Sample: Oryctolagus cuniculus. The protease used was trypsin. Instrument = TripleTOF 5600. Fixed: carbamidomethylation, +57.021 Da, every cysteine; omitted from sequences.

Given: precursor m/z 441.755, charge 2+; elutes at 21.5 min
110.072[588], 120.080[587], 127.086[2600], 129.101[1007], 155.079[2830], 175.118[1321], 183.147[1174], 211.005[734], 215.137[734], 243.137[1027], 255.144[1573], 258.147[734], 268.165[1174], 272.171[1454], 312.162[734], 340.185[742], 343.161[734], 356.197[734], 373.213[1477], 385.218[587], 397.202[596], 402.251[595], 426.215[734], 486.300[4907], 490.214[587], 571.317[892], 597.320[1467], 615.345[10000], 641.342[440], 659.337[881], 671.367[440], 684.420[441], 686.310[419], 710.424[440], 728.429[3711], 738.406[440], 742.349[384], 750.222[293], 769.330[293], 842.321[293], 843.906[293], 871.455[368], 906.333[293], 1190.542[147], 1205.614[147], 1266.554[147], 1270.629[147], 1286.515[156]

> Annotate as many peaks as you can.
y1 +R = 175.118; y2 +P = 272.171; y4 +IT = 486.300; y5 +E = 615.345; y6 +I = 728.429; b2 +GP = 155.079; b3 +I = 268.165; y2-NH3 = 255.144; y6-H2O = 710.424; a2 = 127.086; internal IT = 215.137; internal PIE = 340.185

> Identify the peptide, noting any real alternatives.
GPIEITPR (99%)

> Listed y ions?
y1, y2, y4, y5 and y6.

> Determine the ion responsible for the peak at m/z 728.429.
The peak at m/z 728.429 comes from y6, that is, the last 6 residues (IEITPR), charge 1+.

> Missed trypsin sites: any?
None were missed.